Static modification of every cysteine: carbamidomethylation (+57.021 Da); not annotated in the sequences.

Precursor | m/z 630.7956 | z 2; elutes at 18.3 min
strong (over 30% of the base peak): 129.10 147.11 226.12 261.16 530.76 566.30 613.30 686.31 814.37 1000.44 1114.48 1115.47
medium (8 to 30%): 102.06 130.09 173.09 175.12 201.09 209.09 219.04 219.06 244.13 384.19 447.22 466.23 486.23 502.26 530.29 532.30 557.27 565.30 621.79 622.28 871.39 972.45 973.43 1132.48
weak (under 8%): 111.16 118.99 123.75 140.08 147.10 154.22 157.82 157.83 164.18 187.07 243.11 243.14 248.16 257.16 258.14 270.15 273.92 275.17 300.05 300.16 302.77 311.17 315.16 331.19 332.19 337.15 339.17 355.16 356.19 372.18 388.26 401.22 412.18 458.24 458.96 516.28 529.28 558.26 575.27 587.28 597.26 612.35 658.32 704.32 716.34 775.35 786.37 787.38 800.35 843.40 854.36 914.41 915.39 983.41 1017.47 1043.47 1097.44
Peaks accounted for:
- 102.06: imm. E
- 129.10: y1-H2O+
- 130.09: y1-NH3+
- 147.11: y1+
- 173.09: a2+
- 187.07: int GE
- 201.09: b2+
- 243.14: y2-H2O+
- 244.13: y2-NH3+
- 261.16: y2+
- 372.18: y3-H2O+
- 447.22: y4+
- 458.24: a4+
- 466.23: y8++
- 486.23: b4+
- 529.28: a5+
- 530.76: y9++
- 557.27: b5+
- 558.26: y5-NH3+
- 575.27: y5+
- 621.79: parent-H2O++
- 622.28: parent-NH3++
- 658.32: a6+
- 686.31: b6+
- 704.32: y6+
- 775.35: y7+
- 814.37: b7+
- 843.40: a8+
- 854.36: b8-NH3+
- 871.39: b8+
- 972.45: a9+
- 983.41: b9-NH3+
- 1000.44: b9+
- 1043.47: y9-NH3+
- 1097.44: b10-NH3+
- 1114.48: b10+
- 1115.47: b10+ iso1
Best hit: AEERAEQGENK 99%
Formula: C49H81N17O22
Theoretical neutral mass: 1259.5742 Da
Error: +1.9 ppm
Share of listed intensity explained: 65%
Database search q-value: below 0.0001
Order taken from the database: A1-E2

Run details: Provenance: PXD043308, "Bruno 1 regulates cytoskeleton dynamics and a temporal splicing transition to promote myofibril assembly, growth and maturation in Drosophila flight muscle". The sample was taken from Drosophila melanogaster. Recorded for this sample: material: flight muscle. Enzyme used for proteolysis: trypsin. Instrument: Q Exactive HF (fragmentation by HCD).